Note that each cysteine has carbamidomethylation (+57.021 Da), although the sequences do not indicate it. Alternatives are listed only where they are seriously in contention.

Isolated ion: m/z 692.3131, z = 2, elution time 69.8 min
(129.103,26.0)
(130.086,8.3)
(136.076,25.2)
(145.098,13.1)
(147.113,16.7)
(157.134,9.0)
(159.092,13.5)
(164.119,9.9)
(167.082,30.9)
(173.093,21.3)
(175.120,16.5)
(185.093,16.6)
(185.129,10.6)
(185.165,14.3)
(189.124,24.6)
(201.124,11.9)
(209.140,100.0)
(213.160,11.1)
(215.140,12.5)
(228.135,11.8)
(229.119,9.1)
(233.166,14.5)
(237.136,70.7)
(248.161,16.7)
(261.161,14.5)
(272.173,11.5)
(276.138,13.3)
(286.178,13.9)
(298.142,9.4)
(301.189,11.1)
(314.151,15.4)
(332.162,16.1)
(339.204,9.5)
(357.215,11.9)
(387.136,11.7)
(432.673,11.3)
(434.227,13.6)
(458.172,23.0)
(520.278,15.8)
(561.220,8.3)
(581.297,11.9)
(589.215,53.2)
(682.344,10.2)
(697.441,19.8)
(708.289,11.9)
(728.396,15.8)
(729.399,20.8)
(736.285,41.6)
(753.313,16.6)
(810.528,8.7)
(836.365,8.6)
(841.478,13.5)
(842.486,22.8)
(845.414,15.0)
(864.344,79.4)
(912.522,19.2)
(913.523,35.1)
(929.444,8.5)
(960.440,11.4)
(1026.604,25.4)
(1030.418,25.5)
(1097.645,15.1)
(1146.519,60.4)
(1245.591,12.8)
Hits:
- CPEAMFQPSFLG (firm, 99%)
Monoisotopic mass: 1382.5999 Da
Precursor error: +8.5 ppm
Share of listed intensity explained: 26%
Bond coverage: 6 of 11
Measured neutral mass: 1382.612 Da
Specificity: one end was not made by the enzyme
Residues whose order the peaks leave open: C1-E3, P8-F10, L11-G12
Assignments: 189.12 = y2, 298.14 = internal-PEA, 314.15 = internal-PSF-H2O, 332.16 = internal-PSF, 387.14 = b3, 458.17 = b4, 520.28 = y5, 561.22 = a5, 589.22 = b5, 708.29 = a6, 736.29 = b6, 864.34 = b7, 1030.42 = b9-H2O

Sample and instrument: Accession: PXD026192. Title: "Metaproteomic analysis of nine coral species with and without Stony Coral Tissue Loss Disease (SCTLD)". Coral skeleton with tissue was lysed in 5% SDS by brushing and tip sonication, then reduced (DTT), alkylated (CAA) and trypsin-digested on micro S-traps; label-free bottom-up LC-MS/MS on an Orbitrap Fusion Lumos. Sample details: organism: Diploria labyrinthiformis; material: coral nubbin (tissue with skeleton). The digest was prepared with trypsin. Which instrument? Orbitrap Fusion Lumos.